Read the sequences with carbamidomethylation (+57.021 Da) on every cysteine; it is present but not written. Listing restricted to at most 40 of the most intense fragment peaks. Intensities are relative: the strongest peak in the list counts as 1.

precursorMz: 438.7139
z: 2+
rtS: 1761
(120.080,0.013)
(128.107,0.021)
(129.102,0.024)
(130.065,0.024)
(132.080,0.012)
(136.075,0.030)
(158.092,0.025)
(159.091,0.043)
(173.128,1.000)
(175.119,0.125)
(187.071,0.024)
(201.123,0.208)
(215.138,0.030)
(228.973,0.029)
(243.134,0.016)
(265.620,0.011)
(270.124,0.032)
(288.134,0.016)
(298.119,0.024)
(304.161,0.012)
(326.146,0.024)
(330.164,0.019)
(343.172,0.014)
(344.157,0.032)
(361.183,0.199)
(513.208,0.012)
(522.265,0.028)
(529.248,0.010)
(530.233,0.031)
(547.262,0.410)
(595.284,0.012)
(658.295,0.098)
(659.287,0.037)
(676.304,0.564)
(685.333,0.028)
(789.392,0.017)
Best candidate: SLEWGER
Probability correct: 0.99
Lower-ranked matches: none close
Formula: C38H57N11O13; Monoisotopic mass: 875.4137 Da; Precursor mass error: -0.6 ppm; Explained intensity: 89%; Cleavages seen: 6 of 6; Measured neutral mass: 875.413 Da; Order taken from the database: none
Ions assigned: 173.128 is a2; 676.304 is y5; 547.262 is y4; 201.123 is b2; 361.183 is y3; 175.119 is y1; 658.295 is y5-H2O; 159.091 is imm W; 344.157 is y3-NH3; 530.233 is y4-NH3; 215.138 is int. LE-CO; 158.092 is y1-NH3; 187.071 is int. GE; 330.164 is b3; 789.392 is y6; 243.134 is int. LE; 343.172 is y3-H2O; 304.161 is y2; 265.620 is y4-NH3²⁺; 529.248 is y4-H2O

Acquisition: The sample: organism: Metallosphaera javensis and Candidatus Micrarchaeota ARM-1; material: whole cells; treatment: co-culture with symbiont ARM-1. Protease for the digest: trypsin. Measured on Orbitrap Exploris 480 (HCD).